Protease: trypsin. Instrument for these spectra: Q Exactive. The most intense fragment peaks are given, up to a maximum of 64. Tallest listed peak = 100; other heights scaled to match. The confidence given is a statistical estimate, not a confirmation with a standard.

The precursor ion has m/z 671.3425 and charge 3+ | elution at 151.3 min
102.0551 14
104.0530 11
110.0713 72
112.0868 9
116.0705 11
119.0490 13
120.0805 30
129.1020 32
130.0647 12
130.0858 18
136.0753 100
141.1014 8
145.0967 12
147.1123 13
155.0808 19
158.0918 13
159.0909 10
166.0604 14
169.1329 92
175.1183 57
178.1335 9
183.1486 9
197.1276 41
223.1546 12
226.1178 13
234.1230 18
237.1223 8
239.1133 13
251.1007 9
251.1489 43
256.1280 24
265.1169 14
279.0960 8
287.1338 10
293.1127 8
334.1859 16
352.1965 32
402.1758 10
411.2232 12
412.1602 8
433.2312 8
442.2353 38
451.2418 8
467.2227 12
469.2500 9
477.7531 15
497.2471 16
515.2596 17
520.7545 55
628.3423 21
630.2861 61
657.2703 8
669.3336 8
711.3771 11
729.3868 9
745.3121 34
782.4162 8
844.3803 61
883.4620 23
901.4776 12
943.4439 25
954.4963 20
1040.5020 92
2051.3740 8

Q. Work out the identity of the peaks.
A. y1 at 175.1183, y3 at 467.2227, y4 at 630.2861, y5 at 745.3121, y6 at 844.3803, y7 at 943.4439, y8 at 1040.5020, y8^2 at 520.7545, b2 at 251.1489, b3 at 352.1965, b4 at 515.2596, b5 at 628.3423, b6 at 729.3868, b8 at 901.4776, b8^2 at 451.2418, y1-NH3 at 158.0918, y2-NH3 at 287.1338, b3-H2O at 334.1859, b4-H2O at 497.2471, b6-H2O at 711.3771, b7-H2O at 782.4162, b8-H2O at 883.4620, b8-H2O^2 at 442.2353, b9-H2O at 954.4963, b9-H2O^2 at 477.7531, a2 at 223.1546, int. PV-CO at 169.1329, int. PV at 197.1276, int. TY-CO at 237.1223, int. HT at 239.1133, int. DY-CO at 251.1007, int. TY at 265.1169, int. DY at 279.0960, int. YE at 293.1127, int. HTY at 402.1758, int. PVVD at 411.2232, imm. E at 102.0551, imm. H at 110.0713, imm. R-NH3 at 112.0868, imm. Y at 136.0753

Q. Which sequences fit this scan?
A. LHTYITATAPVVDYYER, 99%

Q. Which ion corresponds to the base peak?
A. m/z 136.0753: imm. Y, the immonium ion of tyrosine.